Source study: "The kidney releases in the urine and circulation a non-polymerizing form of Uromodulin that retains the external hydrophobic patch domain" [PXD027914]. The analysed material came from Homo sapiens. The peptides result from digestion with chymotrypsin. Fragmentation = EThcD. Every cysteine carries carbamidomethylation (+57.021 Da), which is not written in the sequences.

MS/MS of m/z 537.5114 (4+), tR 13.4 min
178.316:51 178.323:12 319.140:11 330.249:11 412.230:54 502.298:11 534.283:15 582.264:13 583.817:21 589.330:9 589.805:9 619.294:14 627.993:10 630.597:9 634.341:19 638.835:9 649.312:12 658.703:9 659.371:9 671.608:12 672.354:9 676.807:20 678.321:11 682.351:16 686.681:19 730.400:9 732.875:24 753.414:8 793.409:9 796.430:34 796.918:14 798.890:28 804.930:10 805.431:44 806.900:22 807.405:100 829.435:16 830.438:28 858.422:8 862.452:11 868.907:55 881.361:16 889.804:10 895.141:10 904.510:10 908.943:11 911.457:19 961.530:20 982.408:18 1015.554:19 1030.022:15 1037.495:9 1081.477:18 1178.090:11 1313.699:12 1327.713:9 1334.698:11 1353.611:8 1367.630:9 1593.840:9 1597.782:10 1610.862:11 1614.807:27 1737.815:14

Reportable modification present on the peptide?
The answer is no.

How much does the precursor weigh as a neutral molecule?
2146.016 Da, where the mass equals 4 times (m/z − 1.00728).

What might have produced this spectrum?
  HEKTPVSDRVTKCCTESL (confidence 0.99)

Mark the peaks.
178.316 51 unknown
178.323 12 unknown
319.140 11 unknown
330.249 11 unknown
412.230 54 c_3
502.298 11 unknown
534.283 15 c_9++
582.264 13 unknown
583.817 21 c_10++
589.330 9 unknown
589.805 9 unknown
619.294 14 z_10++
627.993 10 unknown
630.597 9 unknown
634.341 19 c_11++
638.835 9 unknown
649.312 12 c_16+++
658.703 9 unknown
659.371 9 unknown
671.608 12 unknown
672.354 9 unknown
676.807 20 z_11++
678.321 11 c_17+++
682.351 16 unknown
686.681 19 unknown
730.400 9 unknown
732.875 24 unknown
753.414 8 unknown
793.409 9 unknown
796.430 34 c_7
796.918 14 unknown
798.890 28 unknown
804.930 10 unknown
805.431 44 unknown
806.900 22 unknown
807.405 100 unknown
829.435 16 unknown
830.438 28 unknown
858.422 8 c_14++
862.452 11 unknown
868.907 55 z_15++
881.361 16 z_7
889.804 10 unknown
895.141 10 unknown
904.510 10 unknown
908.943 11 c_15++
911.457 19 c_8
961.530 20 unknown
982.408 18 z_8
1015.554 19 unknown
1030.022 15 unknown
1037.495 9 unknown
1081.477 18 z_9
1178.090 11 unknown
1313.699 12 unknown
1327.713 9 unknown
1334.698 11 unknown
1353.611 8 z_11+H
1367.630 9 unknown
1593.840 9 unknown
1597.782 10 unknown
1610.862 11 unknown
1614.807 27 unknown
1737.815 14 z_15+H

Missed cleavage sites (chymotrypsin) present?
It has none.

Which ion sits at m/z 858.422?
Peak m/z 858.422 -> c_14++: the first 14 residues (HEKTPVSDRVTKCC), charge 2+.

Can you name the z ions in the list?
z7, z8, z9, z10, z11 and z15.